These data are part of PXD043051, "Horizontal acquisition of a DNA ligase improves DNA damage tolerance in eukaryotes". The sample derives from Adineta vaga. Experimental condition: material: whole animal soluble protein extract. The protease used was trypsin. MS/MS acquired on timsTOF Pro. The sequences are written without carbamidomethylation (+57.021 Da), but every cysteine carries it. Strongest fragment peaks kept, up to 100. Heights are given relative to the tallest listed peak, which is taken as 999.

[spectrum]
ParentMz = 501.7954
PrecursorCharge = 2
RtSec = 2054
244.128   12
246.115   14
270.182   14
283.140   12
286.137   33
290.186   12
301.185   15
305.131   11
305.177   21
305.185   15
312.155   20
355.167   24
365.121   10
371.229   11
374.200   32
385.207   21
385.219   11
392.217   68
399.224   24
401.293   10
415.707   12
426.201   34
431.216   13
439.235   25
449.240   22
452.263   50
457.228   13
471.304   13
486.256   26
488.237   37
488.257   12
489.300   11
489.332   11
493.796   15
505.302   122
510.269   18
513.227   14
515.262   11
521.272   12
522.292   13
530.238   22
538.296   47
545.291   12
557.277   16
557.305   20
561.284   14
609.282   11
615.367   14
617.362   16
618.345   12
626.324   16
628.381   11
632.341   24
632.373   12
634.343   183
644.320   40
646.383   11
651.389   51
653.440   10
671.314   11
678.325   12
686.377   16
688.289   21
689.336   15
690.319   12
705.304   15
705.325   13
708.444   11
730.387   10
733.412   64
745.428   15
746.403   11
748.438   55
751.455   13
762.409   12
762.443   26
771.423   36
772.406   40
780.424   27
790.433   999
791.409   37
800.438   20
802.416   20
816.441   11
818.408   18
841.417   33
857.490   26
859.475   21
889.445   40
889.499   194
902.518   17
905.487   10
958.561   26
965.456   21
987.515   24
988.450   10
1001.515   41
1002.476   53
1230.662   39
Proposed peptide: IVGVELSASK
Conf.: 99%
Alternative assignments: none
Formula: C44H79N11O15; Matched intensity: 49%; Stretches of unproven order: A8-K10
Ions assigned: 270.182: b3, 305.185: y3, 374.200: y4-H2O, 385.207: VGVE internal, 392.217: y4, 399.224: GVEL internal, 505.302: y5, 634.343: y6, 733.412: y7, 790.433: y8, 889.499: y9